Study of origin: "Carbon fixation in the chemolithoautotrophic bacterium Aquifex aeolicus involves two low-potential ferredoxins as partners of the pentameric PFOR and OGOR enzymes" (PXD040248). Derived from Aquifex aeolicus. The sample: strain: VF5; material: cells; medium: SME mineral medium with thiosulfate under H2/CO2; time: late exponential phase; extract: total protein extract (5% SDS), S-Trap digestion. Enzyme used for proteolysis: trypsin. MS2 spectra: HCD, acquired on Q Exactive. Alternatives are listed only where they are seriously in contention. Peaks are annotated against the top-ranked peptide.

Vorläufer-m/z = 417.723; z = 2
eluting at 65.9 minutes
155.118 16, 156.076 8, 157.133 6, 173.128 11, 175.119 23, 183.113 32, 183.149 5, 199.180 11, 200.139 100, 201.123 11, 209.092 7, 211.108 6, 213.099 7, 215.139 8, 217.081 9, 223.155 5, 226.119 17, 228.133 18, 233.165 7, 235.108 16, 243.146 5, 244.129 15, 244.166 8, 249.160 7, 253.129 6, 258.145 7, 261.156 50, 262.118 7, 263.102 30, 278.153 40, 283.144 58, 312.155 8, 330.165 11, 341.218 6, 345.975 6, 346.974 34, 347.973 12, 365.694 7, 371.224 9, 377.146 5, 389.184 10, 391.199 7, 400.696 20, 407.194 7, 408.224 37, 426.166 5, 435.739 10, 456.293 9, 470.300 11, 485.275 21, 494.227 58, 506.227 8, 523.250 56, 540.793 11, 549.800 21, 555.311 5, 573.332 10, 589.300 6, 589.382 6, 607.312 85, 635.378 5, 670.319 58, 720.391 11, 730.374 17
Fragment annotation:
a2	200.139
b2-NH3	211.108
b2	228.133
y2	278.153
int. LSE-H2O	312.155
int. LSE	330.165
b3	341.218
y3-H2O	389.184
y3	407.194
y4	494.227
y5-H2O	589.300
y5	607.312
b6-H2O	670.319
y6	720.391
Top candidate: NLLSEMK
Conf.: 99%
Mods: none
Molecular formula: C35H63N9O12S
Calculated mass: 833.4317 Da
Share of listed intensity explained: 37%
Precursor neutral mass: 833.431 Da